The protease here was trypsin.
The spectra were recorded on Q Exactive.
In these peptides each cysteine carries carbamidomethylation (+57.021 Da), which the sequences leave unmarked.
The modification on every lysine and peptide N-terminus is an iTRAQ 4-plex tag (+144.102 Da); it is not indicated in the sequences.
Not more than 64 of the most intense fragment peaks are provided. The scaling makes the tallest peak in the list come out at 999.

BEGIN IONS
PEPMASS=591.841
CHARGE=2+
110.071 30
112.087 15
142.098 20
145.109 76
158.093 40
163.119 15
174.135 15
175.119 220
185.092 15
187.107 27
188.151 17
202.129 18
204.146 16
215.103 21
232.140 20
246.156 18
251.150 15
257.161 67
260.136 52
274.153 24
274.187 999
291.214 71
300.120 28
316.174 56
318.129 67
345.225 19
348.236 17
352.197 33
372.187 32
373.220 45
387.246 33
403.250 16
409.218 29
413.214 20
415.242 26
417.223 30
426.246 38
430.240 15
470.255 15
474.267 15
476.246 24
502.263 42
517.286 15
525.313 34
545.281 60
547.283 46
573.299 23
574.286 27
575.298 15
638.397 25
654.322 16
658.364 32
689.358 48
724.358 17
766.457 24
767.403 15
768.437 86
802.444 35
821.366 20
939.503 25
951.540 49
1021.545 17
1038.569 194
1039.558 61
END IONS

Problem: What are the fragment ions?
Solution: 175.119: y1 | 426.246: y4 | 525.313: y5 | 638.397: y6 | 766.457: y7 | 951.540: y9 | 232.140: b1 | 417.223: b3 | 545.281: b4 | 658.364: b5 | 158.093: y1-NH3 | 352.197: y3-NH3 | 409.218: y4-NH3 | 204.146: a1 | 517.286: a4 | 112.087: immonium R-NH3 | 145.109: cleaved tag

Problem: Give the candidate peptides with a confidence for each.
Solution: SGQQIVGPPR, 99%